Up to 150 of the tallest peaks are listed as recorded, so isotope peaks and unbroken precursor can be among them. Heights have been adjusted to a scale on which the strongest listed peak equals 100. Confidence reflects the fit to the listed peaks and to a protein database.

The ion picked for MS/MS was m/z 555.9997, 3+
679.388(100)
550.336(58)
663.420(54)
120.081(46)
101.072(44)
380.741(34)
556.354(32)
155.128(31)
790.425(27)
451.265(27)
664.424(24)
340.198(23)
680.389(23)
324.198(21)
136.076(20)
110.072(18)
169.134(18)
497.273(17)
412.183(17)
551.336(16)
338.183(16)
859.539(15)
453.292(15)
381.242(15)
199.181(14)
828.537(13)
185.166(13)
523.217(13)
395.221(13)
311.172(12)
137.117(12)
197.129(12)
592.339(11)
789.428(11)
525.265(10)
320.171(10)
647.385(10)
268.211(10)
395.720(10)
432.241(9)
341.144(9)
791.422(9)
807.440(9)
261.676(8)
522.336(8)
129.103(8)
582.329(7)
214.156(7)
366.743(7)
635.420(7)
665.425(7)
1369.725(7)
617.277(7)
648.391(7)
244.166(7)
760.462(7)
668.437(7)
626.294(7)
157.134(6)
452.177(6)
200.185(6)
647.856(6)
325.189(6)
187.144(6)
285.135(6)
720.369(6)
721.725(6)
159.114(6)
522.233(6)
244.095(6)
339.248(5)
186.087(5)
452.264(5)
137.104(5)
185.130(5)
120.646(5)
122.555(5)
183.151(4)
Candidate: ISHLVLPVQPENALK(+8.01) (firm)
Mods: a heavy SILAC label on K15 | Elemental formula: C70[13C]6H128N18[15N]2O21 | Precursor mass error: +4.1 ppm | Matched intensity: 66% | Backbone bonds with an ion: 12 of 14 | Protein: Torsin-1A-interacting protein 1 (TOR1AIP1, Q5JTV8) | Location: 564-578 | Protein's organism: Homo sapiens | Stretches of unproven order: I1-H3
Peak annotations: y1 = 155.128; y2 = 268.211; y3 = 339.248; y4 = 453.292; y5 = 582.329; y6 = 679.388; y6^2+ = 340.198; y7 = 807.440; b3 = 338.183; b4 = 451.265; b5 = 550.336; b6 = 663.420; b7^2+ = 380.741; b8 = 859.539; y1-18 = 137.117; y7-18 = 789.428; y7-17 = 790.425; y7-18^2+ = 395.221; b3-18 = 320.171; a6 = 635.420; internal AL-28 = 157.134; internal PV-28 = 169.134; internal AL = 185.130; internal NA = 186.087; internal PV = 197.129; internal EN = 244.095; internal PVQ = 325.189; internal PEN = 341.144; internal PENA = 412.183; internal PENAL = 525.265; imm Q = 101.072; imm H = 110.072; b7^2+ M+1 = 381.242; y7-18^2+ M+1 = 395.720; b4 M+1 = 452.264; b5 M+1 = 551.336; b6 M+1 = 664.424; b6 M+2 = 665.425; y6 M+1 = 680.389; y7-17 M+1 = 791.422

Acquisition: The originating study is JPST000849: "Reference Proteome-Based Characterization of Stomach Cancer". The sample derives from Homo sapiens. Experimental condition: strain: SNU-1; material: cells; health: stomach cancer; fraction: fraction 7. The digest was prepared with trypsin. MS2 spectra: HCD, acquired on Q Exactive.